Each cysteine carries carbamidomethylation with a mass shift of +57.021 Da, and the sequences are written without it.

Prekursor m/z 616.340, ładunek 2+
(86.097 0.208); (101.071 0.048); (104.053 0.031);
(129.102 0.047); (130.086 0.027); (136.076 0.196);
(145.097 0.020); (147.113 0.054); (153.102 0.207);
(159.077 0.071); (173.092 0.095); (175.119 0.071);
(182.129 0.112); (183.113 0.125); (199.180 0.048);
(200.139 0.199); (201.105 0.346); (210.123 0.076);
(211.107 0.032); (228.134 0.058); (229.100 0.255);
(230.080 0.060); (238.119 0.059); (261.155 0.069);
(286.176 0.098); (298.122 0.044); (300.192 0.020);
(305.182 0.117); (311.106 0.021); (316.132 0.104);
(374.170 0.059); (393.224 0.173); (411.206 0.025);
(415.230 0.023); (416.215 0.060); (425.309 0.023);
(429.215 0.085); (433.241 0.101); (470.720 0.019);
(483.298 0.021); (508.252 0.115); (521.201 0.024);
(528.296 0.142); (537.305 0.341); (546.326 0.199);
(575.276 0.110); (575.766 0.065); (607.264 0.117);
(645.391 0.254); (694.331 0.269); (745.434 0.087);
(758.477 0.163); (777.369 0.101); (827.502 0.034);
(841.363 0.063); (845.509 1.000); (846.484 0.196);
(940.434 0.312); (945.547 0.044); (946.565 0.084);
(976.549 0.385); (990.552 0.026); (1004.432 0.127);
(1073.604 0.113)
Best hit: ASPMSLVLQGTK, 99%
Modifications: none
Formula: C53H94N14O17S
Calculated mass: 1230.6642 Da
Intensity explained: 56%
Backbone bonds with an ion: 9 of 11
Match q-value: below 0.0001
Precursor neutral mass: 1230.665 Da
Fragment matches: y1 (147.113) | y3 (305.182) | y4 (433.241) | y5 (546.326) | y6 (645.391) | y7 (758.477) | y8 (845.509) | y9 (976.549) | y10 (1073.604) | y10^2 (537.305) | b2 (159.077) | y1-H2O (129.102) | y1-NH3 (130.086) | y4-H2O (415.230) | y4-NH3 (416.215) | y8-H2O (827.502) | y10-H2O^2 (528.296) | b3-H2O (238.119) | a3 (228.134) | PM-CO internal (201.105) | PM internal (229.100) | SPM-H2O internal (298.122) | SLV internal (300.192) | SPM internal (316.132) | PMSL internal (429.215) | imm(L/I) (86.097) | imm(Q) (101.071) | imm(M) (104.053)

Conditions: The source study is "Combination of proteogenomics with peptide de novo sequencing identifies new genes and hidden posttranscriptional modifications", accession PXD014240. Taxon: Sordaria macrospora. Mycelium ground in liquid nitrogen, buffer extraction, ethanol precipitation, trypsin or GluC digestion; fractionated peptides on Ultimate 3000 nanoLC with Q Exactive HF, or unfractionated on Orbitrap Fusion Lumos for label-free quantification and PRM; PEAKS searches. The sample: strain: R19027 (wild type); genotype: wild type; genome: PRJNA391581; material: mycelium; time: 7 days; medium: BMM liquid medium; method: trypsin digestion, pH 8. Cleaved with trypsin.